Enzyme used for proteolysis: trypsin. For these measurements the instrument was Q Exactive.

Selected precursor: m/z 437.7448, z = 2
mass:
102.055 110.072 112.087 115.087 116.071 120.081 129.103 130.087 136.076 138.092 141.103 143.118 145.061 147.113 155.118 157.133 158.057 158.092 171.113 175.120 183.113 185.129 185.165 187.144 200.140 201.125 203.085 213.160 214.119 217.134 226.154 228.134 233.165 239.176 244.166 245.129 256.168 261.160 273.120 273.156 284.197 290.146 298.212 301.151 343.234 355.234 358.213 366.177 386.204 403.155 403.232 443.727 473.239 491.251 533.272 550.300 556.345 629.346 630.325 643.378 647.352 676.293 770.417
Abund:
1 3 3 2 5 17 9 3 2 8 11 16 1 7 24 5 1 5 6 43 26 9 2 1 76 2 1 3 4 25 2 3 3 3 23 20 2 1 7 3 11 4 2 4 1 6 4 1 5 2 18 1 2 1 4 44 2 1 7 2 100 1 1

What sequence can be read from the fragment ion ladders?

Converting the precursor at m/z 437.7448 (2+) to neutral mass gives 873.475 Da.

y series, C-terminal end first, starting from the mass of water plus a proton (19.018):
y1 175.120: +156.102 = R
y2 290.146: +115.026 = D
y3 403.232: +113.086 = L/I
y4 550.300: +147.068 = F
y5 647.352: +97.052 = P
Intact peptide (MH+) less the final y ion: 227.13 = tentatively A + R, or L/I + N, or Q + V, order unknown

Combined: [gap 227.13]PFLDR. These steps give only the mass of each gap. Each L may be isoleucine.

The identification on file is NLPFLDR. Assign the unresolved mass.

- NL: calculated 227.127, observed 227.13
The whole peptide comes to 873.471 Da, against 873.475 measured.

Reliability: confident
Fragment matches:
mz,ion
112.087,R-17 immonium
120.081,F immonium
158.092,y1-17
175.120,y1
200.140,a2
217.134,internal PF-28
228.134,b2
233.165,internal FL-28
245.129,internal PF
261.160,internal FL
273.120,y2-17
290.146,y2
358.213,internal LPF
386.204,y3-17
403.232,y3
473.239,internal PFLD
533.272,y4-17
550.300,y4
629.346,y5-18
630.325,y5-17
647.352,y5
Probably mixed in: AVIALVTSGGVVPK (3+), giving y1 147.113, b2 171.113, y2 244.166, b3 284.197, y3 343.234, b4 355.234, y6 556.345, y7 643.378